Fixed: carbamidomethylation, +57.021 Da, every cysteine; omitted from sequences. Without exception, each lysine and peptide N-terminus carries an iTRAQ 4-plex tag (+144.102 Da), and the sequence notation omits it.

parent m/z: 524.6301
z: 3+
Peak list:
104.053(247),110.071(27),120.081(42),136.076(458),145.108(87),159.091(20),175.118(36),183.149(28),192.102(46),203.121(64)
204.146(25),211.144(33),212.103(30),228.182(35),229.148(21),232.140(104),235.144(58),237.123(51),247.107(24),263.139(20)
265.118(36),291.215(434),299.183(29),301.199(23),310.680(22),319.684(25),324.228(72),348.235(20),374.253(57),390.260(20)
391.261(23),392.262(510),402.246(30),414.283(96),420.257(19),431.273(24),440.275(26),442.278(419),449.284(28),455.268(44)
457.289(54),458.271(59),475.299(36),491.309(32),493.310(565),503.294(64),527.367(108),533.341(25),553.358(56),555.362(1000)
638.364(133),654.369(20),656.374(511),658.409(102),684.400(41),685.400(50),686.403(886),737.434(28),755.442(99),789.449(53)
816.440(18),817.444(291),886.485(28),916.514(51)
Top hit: SPILMMVYTTK
P(correct): 99%
Mods: only the fixed ones; Calculated mass: 1570.8706 Da; Error: -1.4 ppm; Bonds covered: 9 of 10; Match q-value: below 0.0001; Taxon: Mus musculus; Stretches of unproven order: P2-I3
Assigned peaks: y1 (291.215); y2 (392.262); y3 (493.310); y4 (656.374); y5 (755.442); y6 (886.485); b1 (232.140); b3 (442.278); b4 (555.362); b5 (686.403); b6 (817.444); b7 (916.514); y2-H2O (374.253); y3-H2O (475.299); y4-H2O (638.364); y4-H2O^2 (319.684); y5-H2O (737.434); a1 (204.146); a2 (301.199); a3 (414.283); a4 (527.367); a5 (658.409); a6 (789.449); PI-CO internal (183.149); PI internal (211.144); VY-CO internal (235.144); YT-CO internal (237.123); YT-H2O internal (247.107); VY internal (263.139); YT internal (265.118); PIL internal (324.228); PILM internal (455.268); immonium M (104.053); immonium Y (136.076); whole tag (145.108)

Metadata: This one is from Mus musculus. Sample conditions: material: sperm; itraq mix: Cmtm4 knockout and wild type. Digested with trypsin. Instrument for these spectra: Q Exactive.